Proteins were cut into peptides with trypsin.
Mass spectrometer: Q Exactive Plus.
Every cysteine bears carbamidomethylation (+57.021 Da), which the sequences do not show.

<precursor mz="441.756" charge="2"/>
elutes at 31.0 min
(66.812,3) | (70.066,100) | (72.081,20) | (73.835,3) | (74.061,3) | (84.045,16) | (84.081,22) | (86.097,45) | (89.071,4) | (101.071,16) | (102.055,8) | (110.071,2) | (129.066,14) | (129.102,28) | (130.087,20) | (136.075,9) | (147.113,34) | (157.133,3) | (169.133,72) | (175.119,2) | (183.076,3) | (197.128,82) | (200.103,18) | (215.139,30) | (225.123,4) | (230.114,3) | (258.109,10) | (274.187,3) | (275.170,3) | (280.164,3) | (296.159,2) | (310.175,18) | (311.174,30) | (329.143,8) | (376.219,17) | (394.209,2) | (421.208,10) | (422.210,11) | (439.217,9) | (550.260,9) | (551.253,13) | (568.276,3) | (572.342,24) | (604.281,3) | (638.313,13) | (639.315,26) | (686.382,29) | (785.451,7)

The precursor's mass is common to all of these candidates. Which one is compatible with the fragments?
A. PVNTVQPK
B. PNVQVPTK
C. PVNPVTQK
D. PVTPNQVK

C fits best. A count of matched b and y ions gives 6 for A, 4 for B, 8 for C and 4 for D.

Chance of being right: 99%
Ion assignments: y1 at 147.113; y2 at 275.170; y3 at 376.219; y5 at 572.342; y6 at 686.382; y7 at 785.451; b2 at 197.128; b3 at 311.174; y1-H2O at 129.102; y1-NH3 at 130.087; a2 at 169.133; int TQ at 230.114; imm. P at 70.066; imm. V at 72.081; imm. T at 74.061; imm. Q-NH3 at 84.045; imm. K-NH3 at 84.081; imm. Q at 101.071